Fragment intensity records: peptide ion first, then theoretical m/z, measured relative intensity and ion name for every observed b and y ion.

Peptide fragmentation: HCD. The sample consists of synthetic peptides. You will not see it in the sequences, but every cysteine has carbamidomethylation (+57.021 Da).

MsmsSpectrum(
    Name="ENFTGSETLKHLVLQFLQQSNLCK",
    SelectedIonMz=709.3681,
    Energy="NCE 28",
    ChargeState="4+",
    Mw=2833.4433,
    msms=[(147.113,16,"y1"),(244.093,32,"b2"),(307.143,39,"y2"),(375.184,5,"y6++"),(391.161,14,"b3"),(420.228,11,"y3"),(439.213,10,"y7++"),(492.209,5,"b4"),(495.755,6,"y8++"),(534.270,22,"y4"),(566.633,5,"b15+++"),(615.656,5,"b16+++"),(621.302,92,"y5"),(679.341,14,"b12++"),(749.361,100,"y6"),(785.417,30,"b14++"),(815.437,6,"y21+++"),(849.446,46,"b15++"),(864.467,8,"y14++"),(877.420,97,"y7"),(902.474,4,"y23+++"),(922.981,57,"b16++"),(979.523,20,"b17++"),(990.504,23,"y8"),(1043.552,6,"b18++"),(1137.572,11,"y9"),(1265.631,5,"y10")]
)

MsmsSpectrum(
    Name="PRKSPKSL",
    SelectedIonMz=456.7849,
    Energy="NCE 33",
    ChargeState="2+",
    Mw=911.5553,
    msms=[(132.102,8,"y1"),(219.134,23,"y2"),(235.148,2,"b4++"),(254.161,7,"b2"),(283.674,13,"b5++"),(347.229,2,"y3"),(347.722,100,"b6++"),(391.238,37,"b7++"),(444.282,4,"y4"),(469.288,17,"b4"),(566.341,4,"b5"),(659.409,2,"y6"),(694.436,36,"b6")]
)

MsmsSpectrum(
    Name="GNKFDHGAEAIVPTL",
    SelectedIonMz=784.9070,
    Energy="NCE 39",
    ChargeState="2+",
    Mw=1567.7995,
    msms=[(132.102,6,"y1"),(172.072,4,"b2"),(233.150,83,"y2"),(300.167,3,"b3"),(330.202,100,"y3"),(378.675,3,"b7++"),(414.193,4,"b8++"),(447.235,3,"b4"),(478.715,10,"b9++"),(514.233,17,"b10++"),(562.262,8,"b5"),(570.775,2,"b11++"),(699.321,22,"b6"),(756.342,9,"b7"),(827.379,11,"b8"),(956.422,19,"b9"),(1027.459,45,"b10"),(1140.543,24,"b11"),(1239.612,10,"b12")]
)

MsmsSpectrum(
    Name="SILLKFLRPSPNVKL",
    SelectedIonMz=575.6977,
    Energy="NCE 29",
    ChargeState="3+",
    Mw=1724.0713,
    msms=[(132.102,19,"y1"),(201.123,100,"b2"),(260.197,33,"y2"),(314.207,53,"b3"),(359.265,3,"y3"),(427.292,7,"b4"),(486.324,10,"b8++"),(512.319,5,"y9++"),(570.361,18,"y5"),(578.366,5,"b10++"),(585.853,24,"y10++"),(649.901,49,"y11++"),(683.914,55,"b12++"),(702.455,3,"b6"),(706.443,56,"y12++"),(733.448,49,"b13++"),(762.985,79,"y13++"),(797.496,9,"b14++"),(910.547,2,"y8"),(971.640,4,"b8"),(1023.631,2,"y9"),(1170.699,4,"y10"),(1298.794,2,"y11"),(1366.821,2,"b12")]
)

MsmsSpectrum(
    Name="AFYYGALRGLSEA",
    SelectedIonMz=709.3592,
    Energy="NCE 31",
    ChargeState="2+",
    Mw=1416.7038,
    msms=[(219.113,47,"b2"),(306.130,6,"y3"),(382.176,24,"b3"),(518.775,2,"y10++"),(602.261,2,"b5"),(632.336,11,"y6"),(673.298,2,"b6"),(745.420,15,"y7"),(816.457,14,"y8"),(873.479,100,"y9"),(942.483,5,"b8"),(999.505,3,"b9"),(1036.542,77,"y10"),(1112.589,9,"b10"),(1199.621,44,"b11")]
)

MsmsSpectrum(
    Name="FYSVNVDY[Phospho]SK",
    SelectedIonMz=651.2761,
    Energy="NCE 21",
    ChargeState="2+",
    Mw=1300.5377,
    msms=[(234.145,3,"y2"),(311.139,41,"b2"),(398.171,14,"b3"),(403.160,1,"y6++"),(477.174,5,"y3"),(496.210,6,"y8++"),(497.239,3,"b4"),(577.742,9,"y9++"),(592.201,26,"y4"),(611.282,4,"b5"),(691.270,13,"y5"),(710.351,5,"b6"),(805.313,44,"y6"),(825.378,2,"b7"),(904.381,17,"y7"),(991.413,100,"y8"),(1068.407,1,"b8"),(1154.477,5,"y9")]
)

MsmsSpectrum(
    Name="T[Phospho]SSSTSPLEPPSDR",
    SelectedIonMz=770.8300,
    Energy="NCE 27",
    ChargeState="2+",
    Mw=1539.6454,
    msms=[(175.119,4,"y1"),(269.053,2,"b2"),(356.085,2,"b3"),(455.735,3,"y8++"),(474.231,2,"y4"),(571.283,100,"y5"),(593.291,2,"y11++"),(700.326,8,"y6"),(813.410,2,"y7"),(910.463,40,"y8"),(970.377,2,"b9"),(997.495,19,"y9"),(1098.543,5,"y10"),(1185.575,10,"y11"),(1272.607,2,"y12")]
)

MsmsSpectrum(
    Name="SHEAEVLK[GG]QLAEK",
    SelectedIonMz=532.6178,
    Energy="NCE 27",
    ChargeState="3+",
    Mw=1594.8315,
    msms=[(147.113,36,"y1"),(225.098,36,"b2"),(276.155,19,"y2"),(347.193,41,"y3"),(354.141,8,"b3"),(415.740,31,"y6++"),(425.178,8,"b4"),(460.277,37,"y4"),(472.282,35,"y7++"),(504.759,17,"b8++"),(521.816,7,"y8++"),(554.221,66,"b5"),(588.335,63,"y5"),(621.856,5,"y10++"),(653.289,100,"b6"),(660.849,6,"b11++"),(686.378,16,"y11++"),(725.370,7,"b12++"),(766.373,58,"b7"),(830.473,67,"y6"),(943.557,22,"y7")]
)

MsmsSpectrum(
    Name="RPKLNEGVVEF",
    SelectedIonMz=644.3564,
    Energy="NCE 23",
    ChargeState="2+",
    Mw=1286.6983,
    msms=[(166.086,5,"y1"),(254.161,8,"b2"),(295.129,12,"y2"),(382.256,1,"b3"),(394.197,11,"y3"),(398.227,1,"b7++"),(447.761,20,"b8++"),(495.340,2,"b4"),(497.296,45,"b9++"),(561.817,100,"b10++"),(609.383,3,"b5"),(738.426,5,"b6"),(795.447,2,"b7"),(894.516,29,"b8"),(993.584,35,"b9"),(1034.552,4,"y9"),(1122.627,5,"b10")]
)

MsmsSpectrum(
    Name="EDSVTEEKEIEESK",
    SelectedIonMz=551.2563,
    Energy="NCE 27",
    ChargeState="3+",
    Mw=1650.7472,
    msms=[(147.113,2,"y1"),(234.145,7,"y2"),(245.077,3,"b2"),(363.187,2,"y3"),(431.729,2,"y7++"),(492.230,6,"y4"),(560.772,11,"y9++"),(605.314,4,"y5"),(611.296,100,"y10++"),(660.830,10,"y11++"),(704.346,21,"y12++"),(734.357,4,"y6"),(761.860,5,"y13++"),(862.452,2,"y7"),(991.494,2,"y8")]
)

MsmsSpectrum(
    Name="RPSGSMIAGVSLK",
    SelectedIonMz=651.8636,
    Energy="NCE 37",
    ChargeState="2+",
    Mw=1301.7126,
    msms=[(147.113,80,"y1"),(260.197,29,"y2"),(347.229,43,"y3"),(365.189,14,"b7++"),(400.708,20,"b8++"),(429.219,20,"b9++"),(503.319,11,"y5"),(522.269,9,"b11++"),(574.356,9,"y6"),(616.287,29,"b6"),(729.371,37,"b7"),(800.408,37,"b8"),(857.430,100,"b9"),(956.498,26,"b10"),(1043.530,46,"b11"),(1146.619,9,"y12"),(1156.614,14,"b12")]
)

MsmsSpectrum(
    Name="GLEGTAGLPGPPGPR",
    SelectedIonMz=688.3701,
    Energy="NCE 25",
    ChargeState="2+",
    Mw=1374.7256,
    msms=[(171.113,6,"b2"),(300.155,2,"b3"),(329.193,1,"y3"),(339.190,1,"y7++"),(357.177,2,"b4"),(426.246,1,"y4"),(458.225,3,"b5"),(523.299,4,"y5"),(529.262,6,"b6"),(580.320,3,"y6"),(586.283,4,"b7"),(603.317,3,"y13++"),(677.373,100,"y7"),(699.367,12,"b8"),(790.457,7,"y8"),(847.478,31,"y9"),(853.441,1,"b10"),(918.516,18,"y10"),(1019.563,5,"y11"),(1076.585,10,"y12"),(1205.627,2,"y13")]
)

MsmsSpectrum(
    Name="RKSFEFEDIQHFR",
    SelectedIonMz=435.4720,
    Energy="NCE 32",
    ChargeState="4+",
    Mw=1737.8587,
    msms=[(175.119,27,"y1"),(186.621,3,"b3++"),(230.127,23,"y3++"),(260.156,6,"b4++"),(285.203,10,"b2"),(294.156,4,"y4++"),(322.187,59,"y2"),(324.677,7,"b5++"),(350.698,14,"y5++"),(364.514,1,"y8+++"),(372.235,8,"b3"),(398.211,13,"b6++"),(408.212,17,"y6++"),(459.246,100,"y3"),(462.732,9,"b7++"),(472.733,17,"y7++"),(473.233,7,"b11+++"),(519.304,10,"b4"),(520.246,63,"b8++"),(528.260,3,"y12+++"),(546.267,18,"y8++"),(576.788,3,"b9++"),(587.305,44,"y4"),(610.788,2,"y9++"),(648.346,20,"b5"),(700.389,10,"y5"),(795.415,3,"b6"),(815.416,18,"y6"),(924.457,2,"b7"),(944.458,8,"y7"),(1039.484,13,"b8")]
)

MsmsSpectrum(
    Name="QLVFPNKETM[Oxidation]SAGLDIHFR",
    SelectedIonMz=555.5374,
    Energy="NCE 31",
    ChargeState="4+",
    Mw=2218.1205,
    msms=[(175.119,34,"y1"),(230.127,57,"y3++"),(242.150,41,"b2"),(286.669,66,"y4++"),(322.187,52,"y2"),(341.218,25,"b3"),(344.182,19,"y5++"),(400.724,14,"y6++"),(429.235,25,"y7++"),(459.246,89,"y3"),(464.754,18,"y8++"),(488.287,4,"b4"),(508.270,14,"y9++"),(545.603,5,"y14+++"),(572.330,50,"y4"),(577.954,97,"y15+++"),(581.787,6,"y10++"),(626.977,23,"y16+++"),(632.311,7,"y11++"),(687.357,100,"y5"),(696.832,6,"y12++"),(760.880,23,"y13++"),(800.441,23,"y6"),(817.901,15,"y14++"),(857.463,99,"y7"),(866.428,51,"y15++"),(928.500,23,"y8"),(1015.532,31,"y9")]
)